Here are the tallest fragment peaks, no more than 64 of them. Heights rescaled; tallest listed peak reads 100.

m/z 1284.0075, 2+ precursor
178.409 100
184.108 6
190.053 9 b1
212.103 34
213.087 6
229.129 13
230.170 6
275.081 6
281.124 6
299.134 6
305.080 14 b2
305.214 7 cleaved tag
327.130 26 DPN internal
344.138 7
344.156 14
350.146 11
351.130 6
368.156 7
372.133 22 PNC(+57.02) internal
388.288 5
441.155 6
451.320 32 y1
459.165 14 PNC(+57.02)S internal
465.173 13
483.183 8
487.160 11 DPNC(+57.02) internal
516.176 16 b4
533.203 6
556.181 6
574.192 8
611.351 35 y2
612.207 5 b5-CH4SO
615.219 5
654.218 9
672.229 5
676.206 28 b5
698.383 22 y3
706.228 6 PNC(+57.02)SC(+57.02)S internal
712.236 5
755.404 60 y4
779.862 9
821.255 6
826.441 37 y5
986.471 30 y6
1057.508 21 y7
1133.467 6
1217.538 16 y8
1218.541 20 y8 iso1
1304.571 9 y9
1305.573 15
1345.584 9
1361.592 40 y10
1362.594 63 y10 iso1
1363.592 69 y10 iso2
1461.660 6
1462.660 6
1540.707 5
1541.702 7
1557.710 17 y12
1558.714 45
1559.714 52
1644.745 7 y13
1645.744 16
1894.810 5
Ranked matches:
  (+42.01)-M(+15.99)DPNC(+57.02)SC(+57.02)SPVGSC(+57.02)AC(+57.02)AGSC(+57.02)K(+304.21) (almost certain)
Theoretical neutral mass: 2566.0010 Da; Intensity explained: 57%; Backbone bonds with an ion: 16 of 19; Order not shown by the fragments: P3-N4, S6-C7, P9-V10

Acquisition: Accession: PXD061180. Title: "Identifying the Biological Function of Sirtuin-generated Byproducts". The material is from Homo sapiens. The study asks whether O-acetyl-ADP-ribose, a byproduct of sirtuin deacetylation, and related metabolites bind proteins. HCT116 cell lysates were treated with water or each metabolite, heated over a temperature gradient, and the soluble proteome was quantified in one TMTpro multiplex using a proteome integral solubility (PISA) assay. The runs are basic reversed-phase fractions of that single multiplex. Conditions of this sample: strain: HCT116; material: cell lysate; extract: soluble fraction after 48-58 °C heat gradient; multiplexed treatments: water control, O-acetyl-ADP-ribose, ADP-ribose, nicotinamide, NAD, AMP (1 mM each). The sample was digested using trypsin. The fragmentation method was HCD, and the measurements were made on Orbitrap Fusion Lumos.